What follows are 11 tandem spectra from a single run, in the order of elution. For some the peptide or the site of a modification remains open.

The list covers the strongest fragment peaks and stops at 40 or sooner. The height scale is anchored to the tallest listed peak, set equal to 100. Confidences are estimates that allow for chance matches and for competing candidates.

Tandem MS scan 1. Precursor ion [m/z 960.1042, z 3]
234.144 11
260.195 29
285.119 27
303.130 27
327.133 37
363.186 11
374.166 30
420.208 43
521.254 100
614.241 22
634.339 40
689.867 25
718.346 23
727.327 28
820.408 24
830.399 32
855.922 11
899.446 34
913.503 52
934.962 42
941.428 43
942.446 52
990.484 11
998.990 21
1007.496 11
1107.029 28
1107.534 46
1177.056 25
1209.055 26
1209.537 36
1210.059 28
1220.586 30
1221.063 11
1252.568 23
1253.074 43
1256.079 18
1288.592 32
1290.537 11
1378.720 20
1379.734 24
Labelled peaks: nothing assigned
ID: unknown
Observed mass: 2877.291 Da

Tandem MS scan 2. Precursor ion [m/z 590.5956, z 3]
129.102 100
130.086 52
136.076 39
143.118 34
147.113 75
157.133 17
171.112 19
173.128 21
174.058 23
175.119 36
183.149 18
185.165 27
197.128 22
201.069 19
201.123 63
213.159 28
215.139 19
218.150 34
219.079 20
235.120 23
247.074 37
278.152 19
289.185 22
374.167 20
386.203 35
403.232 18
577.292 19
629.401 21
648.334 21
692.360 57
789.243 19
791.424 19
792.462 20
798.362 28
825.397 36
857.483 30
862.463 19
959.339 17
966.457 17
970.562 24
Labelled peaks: nothing assigned
ID: unidentified
Observed mass: 1768.765 Da

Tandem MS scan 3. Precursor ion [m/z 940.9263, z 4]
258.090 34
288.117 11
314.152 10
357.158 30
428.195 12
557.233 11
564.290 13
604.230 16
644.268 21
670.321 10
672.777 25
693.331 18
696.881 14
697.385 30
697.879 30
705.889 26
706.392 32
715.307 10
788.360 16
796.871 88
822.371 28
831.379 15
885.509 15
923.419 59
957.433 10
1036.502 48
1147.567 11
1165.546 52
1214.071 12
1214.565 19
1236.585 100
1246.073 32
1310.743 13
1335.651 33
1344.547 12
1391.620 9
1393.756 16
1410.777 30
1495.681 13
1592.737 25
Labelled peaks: nothing assigned
ID: unknown
Observed mass: 3759.676 Da

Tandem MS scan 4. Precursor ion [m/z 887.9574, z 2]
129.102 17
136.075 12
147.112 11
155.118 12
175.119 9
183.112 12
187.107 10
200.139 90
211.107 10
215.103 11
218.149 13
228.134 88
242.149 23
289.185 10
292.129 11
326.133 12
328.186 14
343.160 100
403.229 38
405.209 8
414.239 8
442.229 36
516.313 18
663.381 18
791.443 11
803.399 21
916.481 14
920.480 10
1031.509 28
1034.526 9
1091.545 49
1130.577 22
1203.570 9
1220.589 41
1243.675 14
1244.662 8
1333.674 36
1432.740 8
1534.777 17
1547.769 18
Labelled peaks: nothing assigned
ID: not identified
Observed mass: 1773.900 Da

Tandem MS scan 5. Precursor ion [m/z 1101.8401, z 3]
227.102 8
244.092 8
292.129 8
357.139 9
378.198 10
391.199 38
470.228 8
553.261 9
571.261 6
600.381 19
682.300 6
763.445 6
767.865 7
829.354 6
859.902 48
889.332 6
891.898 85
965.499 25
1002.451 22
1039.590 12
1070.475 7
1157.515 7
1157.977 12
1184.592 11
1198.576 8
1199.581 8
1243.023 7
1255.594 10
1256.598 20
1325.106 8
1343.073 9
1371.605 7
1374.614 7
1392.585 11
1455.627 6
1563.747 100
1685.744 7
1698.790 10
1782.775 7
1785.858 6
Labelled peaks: nothing assigned
ID: none found
Observed mass: 3302.498 Da

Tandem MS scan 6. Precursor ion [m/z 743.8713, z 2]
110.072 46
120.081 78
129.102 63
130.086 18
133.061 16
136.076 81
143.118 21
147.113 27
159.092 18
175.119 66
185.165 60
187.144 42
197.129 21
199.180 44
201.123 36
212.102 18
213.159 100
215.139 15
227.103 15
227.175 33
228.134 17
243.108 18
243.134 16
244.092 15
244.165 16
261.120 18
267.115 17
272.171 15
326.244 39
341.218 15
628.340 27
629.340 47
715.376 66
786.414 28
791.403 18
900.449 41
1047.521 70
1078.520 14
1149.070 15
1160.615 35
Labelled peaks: nothing assigned
ID: unassigned
Observed mass: 1485.728 Da

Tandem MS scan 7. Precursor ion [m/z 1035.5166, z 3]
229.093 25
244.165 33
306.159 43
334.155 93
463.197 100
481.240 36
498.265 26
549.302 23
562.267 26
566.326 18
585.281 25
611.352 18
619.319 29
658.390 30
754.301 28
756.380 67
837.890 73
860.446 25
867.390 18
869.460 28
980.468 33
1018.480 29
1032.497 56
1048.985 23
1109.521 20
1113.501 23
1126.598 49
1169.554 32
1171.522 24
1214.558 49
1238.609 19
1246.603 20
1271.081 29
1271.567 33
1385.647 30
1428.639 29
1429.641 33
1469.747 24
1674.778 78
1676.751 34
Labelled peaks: nothing assigned
ID: no peptide assigned
Observed mass: 3103.528 Da

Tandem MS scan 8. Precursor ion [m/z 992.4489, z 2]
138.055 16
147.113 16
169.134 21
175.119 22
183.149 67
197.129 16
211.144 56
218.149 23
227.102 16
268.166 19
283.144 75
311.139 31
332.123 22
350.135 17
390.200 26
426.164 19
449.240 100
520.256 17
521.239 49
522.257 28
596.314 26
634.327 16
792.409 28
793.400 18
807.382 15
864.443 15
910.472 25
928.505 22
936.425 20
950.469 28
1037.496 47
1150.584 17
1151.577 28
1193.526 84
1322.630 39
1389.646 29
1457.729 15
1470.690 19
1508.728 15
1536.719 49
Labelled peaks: nothing assigned
ID: unidentified
Observed mass: 1982.883 Da

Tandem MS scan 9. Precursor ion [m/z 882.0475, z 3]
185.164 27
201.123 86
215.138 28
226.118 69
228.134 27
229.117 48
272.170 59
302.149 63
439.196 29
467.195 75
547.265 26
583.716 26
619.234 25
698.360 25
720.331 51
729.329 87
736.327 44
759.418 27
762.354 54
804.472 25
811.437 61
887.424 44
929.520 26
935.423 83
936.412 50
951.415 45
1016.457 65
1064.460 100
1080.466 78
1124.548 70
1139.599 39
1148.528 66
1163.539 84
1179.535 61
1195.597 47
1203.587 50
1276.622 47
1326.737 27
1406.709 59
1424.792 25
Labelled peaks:
mz,ion
720.331,y6
935.423,y8
1064.460,y9
1163.539,y10
1276.622,y11
936.412,y16^2+
583.716,b9^2+
619.234,b10^2+
215.138,a2
ID: ELHDMFMDM[Oxidation]AMLVESQGEMIDR, probability 0.40; else ELHDMFM[Oxidation]DMAMLVESQGEMIDR, probability 0.30; else ELHDM[Oxidation]FMDMAMLVESQGEMIDR, probability 0.20
Positional isomers that this scan does not fully resolve.
Observed mass: 2643.121 Da

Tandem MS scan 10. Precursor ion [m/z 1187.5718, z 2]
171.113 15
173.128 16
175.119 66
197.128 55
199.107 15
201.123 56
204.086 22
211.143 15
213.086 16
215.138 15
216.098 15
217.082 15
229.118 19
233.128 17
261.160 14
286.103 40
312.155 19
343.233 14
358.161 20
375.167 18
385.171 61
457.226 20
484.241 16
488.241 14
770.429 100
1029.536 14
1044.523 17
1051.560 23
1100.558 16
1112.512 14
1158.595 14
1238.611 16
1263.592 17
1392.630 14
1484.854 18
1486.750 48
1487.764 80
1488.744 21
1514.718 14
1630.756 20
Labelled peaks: nothing assigned
ID: no confident match
Observed mass: 2373.129 Da

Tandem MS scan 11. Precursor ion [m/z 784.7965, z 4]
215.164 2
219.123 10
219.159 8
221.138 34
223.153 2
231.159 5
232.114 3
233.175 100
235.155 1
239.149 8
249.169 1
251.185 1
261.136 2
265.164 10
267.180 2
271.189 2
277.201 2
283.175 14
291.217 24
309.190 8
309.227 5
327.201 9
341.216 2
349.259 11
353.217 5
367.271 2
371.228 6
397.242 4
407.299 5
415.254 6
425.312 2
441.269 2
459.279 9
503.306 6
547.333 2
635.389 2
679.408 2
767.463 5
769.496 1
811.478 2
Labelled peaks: nothing assigned
ID: unknown
Observed mass: 3135.157 Da

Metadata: The sample derives from Mus musculus. Experimental condition: material: whole brain; genotype: wild type (Grb2 fl/fl control). For digestion, trypsin was used. The spectra come from Q Exactive Plus, and fragmentation was by HCD.